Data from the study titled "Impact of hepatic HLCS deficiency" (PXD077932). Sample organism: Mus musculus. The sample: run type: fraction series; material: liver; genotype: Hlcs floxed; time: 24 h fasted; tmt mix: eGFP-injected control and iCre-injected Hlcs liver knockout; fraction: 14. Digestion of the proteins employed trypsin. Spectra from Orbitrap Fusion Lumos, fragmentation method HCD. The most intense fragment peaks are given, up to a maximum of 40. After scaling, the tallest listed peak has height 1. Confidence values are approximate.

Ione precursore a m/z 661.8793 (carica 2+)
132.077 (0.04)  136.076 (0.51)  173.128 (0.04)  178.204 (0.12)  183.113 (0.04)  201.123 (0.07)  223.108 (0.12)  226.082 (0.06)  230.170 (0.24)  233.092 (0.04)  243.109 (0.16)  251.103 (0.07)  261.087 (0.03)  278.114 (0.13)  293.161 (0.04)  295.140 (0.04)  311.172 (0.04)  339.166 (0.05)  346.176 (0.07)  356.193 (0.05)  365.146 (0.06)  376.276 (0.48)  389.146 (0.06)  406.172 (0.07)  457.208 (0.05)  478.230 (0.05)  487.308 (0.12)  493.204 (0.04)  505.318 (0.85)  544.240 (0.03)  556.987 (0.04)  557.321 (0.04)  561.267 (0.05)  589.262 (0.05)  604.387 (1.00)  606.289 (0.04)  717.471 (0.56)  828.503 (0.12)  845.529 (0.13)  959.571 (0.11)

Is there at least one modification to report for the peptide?
Yes. To be listed: a TMT 6/10/11-plex tag on K9.

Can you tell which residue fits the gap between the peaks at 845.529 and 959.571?
Delta = 114.042; match: asparagine (N) (residue mass 114.043).

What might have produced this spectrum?
LSYNQLVEK[TMT6plex]
P(correct): 0.99

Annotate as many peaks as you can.
ion	m/z
y1	376.28
y2	505.32
y3	604.39
y4	717.47
y5	845.53
y6	959.57
b2	201.12
b4	478.23
b5	606.29
y2-H2O	487.31
y5-NH3	828.50
b2-H2O	183.11
b3-H2O	346.18
b5-NH3	589.26
a2	173.13
internal-SY-CO	223.11
internal-SY-H2O	233.09
internal-NQ	243.11
internal-SY	251.10
internal-YN	278.11
internal-NQL	356.19
internal-SYN	365.15
internal-YNQ	406.17
internal-SYNQ	493.20
imm(Y)	136.08
cleaved tag	230.17

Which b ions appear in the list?
b2, b4 and b5.